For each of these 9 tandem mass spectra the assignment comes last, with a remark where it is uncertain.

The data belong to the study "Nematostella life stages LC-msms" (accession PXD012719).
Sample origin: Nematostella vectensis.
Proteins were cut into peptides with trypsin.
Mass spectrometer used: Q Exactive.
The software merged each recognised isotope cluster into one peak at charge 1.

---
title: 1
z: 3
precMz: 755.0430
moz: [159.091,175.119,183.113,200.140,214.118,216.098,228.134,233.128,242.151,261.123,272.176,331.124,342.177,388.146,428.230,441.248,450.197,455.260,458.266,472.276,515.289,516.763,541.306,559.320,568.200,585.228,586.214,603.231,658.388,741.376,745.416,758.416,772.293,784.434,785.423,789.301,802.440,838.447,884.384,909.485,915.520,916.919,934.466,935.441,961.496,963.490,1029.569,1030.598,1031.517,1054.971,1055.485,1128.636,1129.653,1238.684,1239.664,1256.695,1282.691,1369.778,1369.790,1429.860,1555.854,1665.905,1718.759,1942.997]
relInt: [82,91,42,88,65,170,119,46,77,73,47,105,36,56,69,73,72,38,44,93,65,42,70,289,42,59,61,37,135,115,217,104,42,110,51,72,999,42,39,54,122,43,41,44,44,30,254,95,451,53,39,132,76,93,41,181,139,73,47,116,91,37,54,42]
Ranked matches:
#1 TNDGSQWLQVNLGNITM(+15.99)VTR (prob. 0.90)
Precursor mass error: +0.4 ppm | Explained intensity: 16% | Organism: Nematostella vectensis | Measured neutral mass: 2262.107 Da
Fragment ions: immonium W (159.091) | y1+ (175.119) | b2+ (216.098) | b3+ (331.124) | b4+ (388.146) | y5-CH4SO+ (559.320) | b6-H2O+ (585.228) | b6-NH3+ (586.214) | b6+ (603.231) | b7-NH3+ (772.293) | b8-H2O+ (884.384)

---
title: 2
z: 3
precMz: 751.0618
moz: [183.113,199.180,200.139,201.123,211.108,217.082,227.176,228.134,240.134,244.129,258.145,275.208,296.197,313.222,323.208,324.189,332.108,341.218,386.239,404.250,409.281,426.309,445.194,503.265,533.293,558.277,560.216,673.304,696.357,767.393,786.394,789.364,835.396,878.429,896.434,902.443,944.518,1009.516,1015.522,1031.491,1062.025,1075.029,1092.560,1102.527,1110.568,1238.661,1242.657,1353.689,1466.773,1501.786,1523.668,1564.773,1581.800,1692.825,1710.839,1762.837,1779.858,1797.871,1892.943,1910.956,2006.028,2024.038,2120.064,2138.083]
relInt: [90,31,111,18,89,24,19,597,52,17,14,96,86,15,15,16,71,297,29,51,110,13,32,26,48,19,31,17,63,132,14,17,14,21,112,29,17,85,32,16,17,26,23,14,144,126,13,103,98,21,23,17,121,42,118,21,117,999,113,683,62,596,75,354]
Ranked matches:
#1 INLLSEDLDKTLEAYEEKK (prob. 0.99)
Precursor mass error: +0.2 ppm | Explained intensity: 91% | Organism: Nematostella vectensis | Measured neutral mass: 2250.164 Da
Fragment ions: internal LS-H2O (183.113) | internal LL-CO (199.180) | a2+ (200.139) | internal LS (201.123) | b2-NH3+ (211.108) | internal SE (217.082) | internal LL (227.176) | b2+ (228.134) | internal DK (244.129) | y4-H2O++ (258.145) | y2+ (275.208) | a3+ (313.222) | b3-H2O+ (323.208) | b3-NH3+ (324.189) | internal SED (332.108) | b3+ (341.218) | y3-H2O+ (386.239) | y3+ (404.250) | internal LSED (445.194) | y4+ (533.293) | y5+ (696.357) | y6+ (767.393) | y7-H2O+ (878.429) | y7+ (896.434) | y8+ (1009.516) | y9-H2O+ (1092.560) | y9+ (1110.568) | y10+ (1238.661) | b11+ (1242.657) | y11+ (1353.689) | y12+ (1466.773) | y13-NH3+ (1564.773) | y13+ (1581.800) | y14-H2O+ (1692.825) | y14+ (1710.839) | y15-H2O+ (1779.858) | y15+ (1797.871) | y16-H2O+ (1892.943) | y16+ (1910.956) | y17-H2O+ (2006.028) | y17+ (2024.038) | y18-H2O+ (2120.064) | y18+ (2138.083)

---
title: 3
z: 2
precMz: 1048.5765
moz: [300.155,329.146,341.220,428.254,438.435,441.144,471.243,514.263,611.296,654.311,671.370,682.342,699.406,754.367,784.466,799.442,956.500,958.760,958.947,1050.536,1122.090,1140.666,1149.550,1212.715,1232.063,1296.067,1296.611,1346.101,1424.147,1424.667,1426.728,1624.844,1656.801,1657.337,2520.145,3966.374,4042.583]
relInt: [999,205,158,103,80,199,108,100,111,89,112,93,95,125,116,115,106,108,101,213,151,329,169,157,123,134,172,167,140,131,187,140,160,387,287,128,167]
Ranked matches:
#1 NVDVASWLAPFLIELKPPS (prob. 0.90)
Precursor mass error: +1.5 ppm | Explained intensity: 29% | Measured neutral mass: 2095.138 Da
Fragment ions: y3+ (300.155) | b3+ (329.146) | y4+ (428.254) | y14++ (799.442) | b9+ (956.500) | y10+ (1140.666)

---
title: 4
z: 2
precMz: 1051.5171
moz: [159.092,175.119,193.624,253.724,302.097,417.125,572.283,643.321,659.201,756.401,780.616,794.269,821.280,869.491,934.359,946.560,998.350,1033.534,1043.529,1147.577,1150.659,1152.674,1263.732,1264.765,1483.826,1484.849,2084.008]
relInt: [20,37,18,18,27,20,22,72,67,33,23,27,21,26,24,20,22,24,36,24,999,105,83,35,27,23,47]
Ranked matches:
#1 QMDDEGYIPIALIASFYR (prob. 0.90)
Precursor mass error: +0.3 ppm | Explained intensity: 77% | Organism: Nematostella vectensis | Measured neutral mass: 2101.020 Da
Fragment ions: y1+ (175.119) | internal DEG (302.097) | internal DDEG (417.125) | y4+ (572.283) | y5+ (643.321) | b6-NH3+ (659.201) | y6+ (756.401) | b7-H2O+ (821.280) | y7+ (869.491) | b8-H2O+ (934.359) | y10+ (1150.659) | y11+ (1263.732) | y13+ (1483.826)

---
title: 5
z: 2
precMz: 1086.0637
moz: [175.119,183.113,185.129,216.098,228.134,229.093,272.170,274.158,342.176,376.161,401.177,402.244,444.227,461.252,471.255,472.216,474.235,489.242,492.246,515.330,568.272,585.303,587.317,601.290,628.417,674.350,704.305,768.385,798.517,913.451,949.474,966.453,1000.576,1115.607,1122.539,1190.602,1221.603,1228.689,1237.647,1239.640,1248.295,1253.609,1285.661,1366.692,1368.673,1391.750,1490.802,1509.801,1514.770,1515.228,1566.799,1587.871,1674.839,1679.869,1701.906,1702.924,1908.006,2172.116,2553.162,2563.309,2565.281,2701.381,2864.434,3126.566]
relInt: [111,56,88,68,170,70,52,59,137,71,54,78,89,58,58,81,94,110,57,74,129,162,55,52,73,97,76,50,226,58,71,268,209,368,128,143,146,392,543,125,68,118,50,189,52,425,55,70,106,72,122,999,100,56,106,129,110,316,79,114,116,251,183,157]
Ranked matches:
#1 TATFAISILQEIDTNYKDK (prob. 0.90)
Precursor mass error: -1.3 ppm | Explained intensity: 9% | Organism: Nematostella vectensis | Measured neutral mass: 2170.113 Da
Fragment ions: b5-H2O+ (474.235) | b5+ (492.246) | b6-H2O+ (587.317) | b7-H2O+ (674.350) | y6+ (768.385) | y10+ (1253.609) | y11+ (1366.692) | y13+ (1566.799) | y14+ (1679.869)

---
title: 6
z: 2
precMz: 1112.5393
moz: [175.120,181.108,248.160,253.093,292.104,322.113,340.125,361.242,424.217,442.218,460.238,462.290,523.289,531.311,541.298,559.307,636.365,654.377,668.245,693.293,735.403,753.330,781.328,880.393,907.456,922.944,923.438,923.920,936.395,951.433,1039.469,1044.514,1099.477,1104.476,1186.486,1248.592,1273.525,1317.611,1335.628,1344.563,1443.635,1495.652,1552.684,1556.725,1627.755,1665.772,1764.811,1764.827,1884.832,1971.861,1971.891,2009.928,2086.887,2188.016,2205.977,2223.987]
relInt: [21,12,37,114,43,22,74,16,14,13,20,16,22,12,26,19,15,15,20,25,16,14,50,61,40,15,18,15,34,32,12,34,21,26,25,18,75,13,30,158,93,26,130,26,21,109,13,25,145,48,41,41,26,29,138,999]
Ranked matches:
#1 LTGSTVLGC(+57.02)SGFHGDC(+57.02)LTLTK (prob. 0.99)
Precursor mass error: -1.1 ppm | Explained intensity: 21% | Organism: Nematostella vectensis | Measured neutral mass: 2223.064 Da
Fragment ions: y2+ (248.160) | y3+ (361.242) | b5-H2O+ (442.218) | b5+ (460.238) | y4+ (462.290) | a6+ (531.311) | b6-H2O+ (541.298) | b6+ (559.307) | b7-H2O+ (654.377) | y6+ (735.403) | y8+ (907.456) | b20++ (1039.469) | y9+ (1044.514) | y11+ (1248.592) | b13+ (1317.611) | y12+ (1335.628) | y13+ (1495.652) | y14+ (1552.684) | y15+ (1665.772) | y16+ (1764.827) | y19+ (2009.928)

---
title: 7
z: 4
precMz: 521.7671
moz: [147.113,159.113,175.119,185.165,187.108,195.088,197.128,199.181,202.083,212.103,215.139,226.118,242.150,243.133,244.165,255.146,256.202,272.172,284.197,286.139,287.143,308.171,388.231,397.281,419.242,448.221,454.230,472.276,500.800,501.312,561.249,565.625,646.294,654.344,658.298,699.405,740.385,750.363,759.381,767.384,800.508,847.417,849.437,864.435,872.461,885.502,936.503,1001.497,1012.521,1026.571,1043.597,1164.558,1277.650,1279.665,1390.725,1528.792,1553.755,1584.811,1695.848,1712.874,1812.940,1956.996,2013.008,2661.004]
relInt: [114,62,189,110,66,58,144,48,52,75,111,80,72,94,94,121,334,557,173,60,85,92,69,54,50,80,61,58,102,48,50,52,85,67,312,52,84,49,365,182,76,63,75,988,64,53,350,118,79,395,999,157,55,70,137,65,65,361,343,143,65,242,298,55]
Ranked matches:
#1 AGGSVQGHLIYHPNSFFPR (prob. 0.99)
Precursor mass error: +0.2 ppm | Explained intensity: 40% | Organism: Nematostella vectensis | Measured neutral mass: 2083.039 Da
Fragment ions: y1+ (175.119) | internal GGS (202.083) | y2-NH3+ (255.146) | y2+ (272.172) | internal GHL (308.171) | y3+ (419.242) | y6-NH3+ (750.363) | y6+ (767.384) | y7-NH3+ (847.417) | y7+ (864.435) | y8+ (1001.497) | y9+ (1164.558) | y10+ (1277.650) | y11+ (1390.725) | y13+ (1584.811) | y14-NH3+ (1695.848) | y14+ (1712.874) | y18+ (2013.008)

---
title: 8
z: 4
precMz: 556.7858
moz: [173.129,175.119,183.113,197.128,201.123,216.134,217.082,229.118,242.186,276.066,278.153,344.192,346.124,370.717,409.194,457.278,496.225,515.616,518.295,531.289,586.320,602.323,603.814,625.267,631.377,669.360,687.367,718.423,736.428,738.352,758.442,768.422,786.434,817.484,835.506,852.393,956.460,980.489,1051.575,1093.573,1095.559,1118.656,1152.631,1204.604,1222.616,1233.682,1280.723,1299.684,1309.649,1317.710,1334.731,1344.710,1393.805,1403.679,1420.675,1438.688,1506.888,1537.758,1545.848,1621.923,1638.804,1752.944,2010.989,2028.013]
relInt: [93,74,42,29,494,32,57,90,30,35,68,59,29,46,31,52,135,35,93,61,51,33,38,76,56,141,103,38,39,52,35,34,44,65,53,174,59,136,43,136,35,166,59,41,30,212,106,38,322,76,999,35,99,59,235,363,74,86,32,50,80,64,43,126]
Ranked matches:
#1 SKQLETVESELKNLESMMK (prob. 0.99)
Precursor mass error: +0.6 ppm | Explained intensity: 40% | Organism: Nematostella vectensis | Measured neutral mass: 2223.114 Da
Fragment ions: b2+ (216.134) | y2+ (278.153) | b3+ (344.192) | internal ESE (346.124) | y3+ (409.194) | b4+ (457.278) | y4+ (496.225) | b5+ (586.320) | y5+ (625.267) | b6-H2O+ (669.360) | b6+ (687.367) | y6+ (738.352) | a7+ (758.442) | b7-H2O+ (768.422) | b7+ (786.434) | y7+ (852.393) | y8+ (980.489) | y9+ (1093.573) | y10-H2O+ (1204.604) | y10+ (1222.616) | y11+ (1309.649) | y12-H2O+ (1420.675) | y12+ (1438.688) | y13+ (1537.758) | y14+ (1638.804)

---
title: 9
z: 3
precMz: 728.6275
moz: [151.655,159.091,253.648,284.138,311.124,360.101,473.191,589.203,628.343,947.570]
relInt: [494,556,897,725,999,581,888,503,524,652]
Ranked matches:
#1 DDELVDWTPC(+57.02)NNPWMYE (prob. 0.60)
Measured neutral mass: 2182.861 Da
Fragment ions: immonium W (159.091) | internal PW (284.138) | y2+ (311.124) | b3+ (360.101) | b4+ (473.191)